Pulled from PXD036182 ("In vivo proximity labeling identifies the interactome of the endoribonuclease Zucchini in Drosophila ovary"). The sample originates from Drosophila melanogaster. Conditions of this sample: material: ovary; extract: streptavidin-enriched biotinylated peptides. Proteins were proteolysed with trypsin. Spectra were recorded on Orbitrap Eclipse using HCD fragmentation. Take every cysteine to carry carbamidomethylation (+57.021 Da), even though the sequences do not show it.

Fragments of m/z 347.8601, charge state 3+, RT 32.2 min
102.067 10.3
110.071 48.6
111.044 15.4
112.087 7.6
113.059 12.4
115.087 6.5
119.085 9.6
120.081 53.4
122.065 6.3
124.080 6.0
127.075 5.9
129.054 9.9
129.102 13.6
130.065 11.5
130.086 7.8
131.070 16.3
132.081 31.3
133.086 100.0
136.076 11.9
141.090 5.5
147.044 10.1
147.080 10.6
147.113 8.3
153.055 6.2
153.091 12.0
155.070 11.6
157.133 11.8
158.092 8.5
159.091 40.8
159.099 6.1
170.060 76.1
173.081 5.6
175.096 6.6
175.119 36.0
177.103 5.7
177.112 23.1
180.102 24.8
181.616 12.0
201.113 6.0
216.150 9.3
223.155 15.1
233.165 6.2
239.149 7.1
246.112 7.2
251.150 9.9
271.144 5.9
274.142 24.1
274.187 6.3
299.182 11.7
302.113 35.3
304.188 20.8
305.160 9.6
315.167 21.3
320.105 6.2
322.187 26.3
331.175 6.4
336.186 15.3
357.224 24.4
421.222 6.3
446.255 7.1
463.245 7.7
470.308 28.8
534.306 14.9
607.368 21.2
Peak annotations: 175.12 [y1] | 274.19 [y2] | 421.22 [y3] | 534.31 [y4] | 336.19 [y5^2] | 158.09 [y1-NH3] | 357.22 [y3-CH4SO] | 470.31 [y4-CH4SO] | 607.37 [y5-CH4SO] | 304.19 [y5-CH4SO^2] | 110.07 [imm. H] | 112.09 [imm. R-NH3] | 159.09 [imm. W]
Likeliest peptide: WALHIM[Oxidation]VR, 99%
Modifications: oxidation on M6
Molecular formula: C48H76N14O10S
Calculated mass: 1040.5590 Da
Precursor error: -0.5 ppm
Matched intensity: 26%
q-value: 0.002
Source protein: GH01576p (msk, Q86NK4)
Protein positions: 264-271
Observed mass: 1040.558 Da
Residues whose order the peaks leave open: W1-L3